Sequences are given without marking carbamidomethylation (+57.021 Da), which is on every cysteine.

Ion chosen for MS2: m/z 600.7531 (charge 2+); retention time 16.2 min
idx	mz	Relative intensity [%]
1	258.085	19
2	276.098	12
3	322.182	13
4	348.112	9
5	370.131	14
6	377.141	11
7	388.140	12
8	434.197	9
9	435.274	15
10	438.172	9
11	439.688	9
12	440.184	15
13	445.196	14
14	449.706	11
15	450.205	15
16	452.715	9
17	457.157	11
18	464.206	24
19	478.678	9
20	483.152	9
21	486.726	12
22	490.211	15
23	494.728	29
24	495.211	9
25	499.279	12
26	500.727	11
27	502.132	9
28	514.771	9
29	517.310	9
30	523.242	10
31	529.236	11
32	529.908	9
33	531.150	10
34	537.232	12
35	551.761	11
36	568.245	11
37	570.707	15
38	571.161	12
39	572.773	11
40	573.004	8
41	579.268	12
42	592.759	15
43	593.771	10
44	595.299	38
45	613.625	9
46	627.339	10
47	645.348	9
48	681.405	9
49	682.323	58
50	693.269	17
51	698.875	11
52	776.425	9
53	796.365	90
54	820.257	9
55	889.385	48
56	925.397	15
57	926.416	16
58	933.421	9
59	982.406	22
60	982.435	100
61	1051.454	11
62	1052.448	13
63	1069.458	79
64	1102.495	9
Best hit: MSGENSCIFR [confident, 99%]
Modifications: only the fixed ones
Formula: C48H77N15O17S2
Calculated mass: 1199.5063 Da
Precursor mass error: -12.2 ppm
Intensity explained: 43%
Backbone bonds with an ion: 8 of 9
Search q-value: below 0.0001
Residues whose order the peaks leave open: F9-R10
Assigned peaks: 258.085 b3-H2O | 276.098 b3 | 322.182 y2 | 388.140 internal SGEN | 435.274 y3 | 595.299 y4 | 682.323 y5 | 796.365 y6 | 925.397 y7 | 982.435 y8 | 1051.454 y9-H2O | 1052.448 y9-NH3 | 1069.458 y9

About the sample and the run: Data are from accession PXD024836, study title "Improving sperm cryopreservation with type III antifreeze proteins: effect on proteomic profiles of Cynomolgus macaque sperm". Recorded for this sample: organism: Macaca fascicularis; material: sperm. Proteins were digested with trypsin. Spectra were acquired on timsTOF Pro.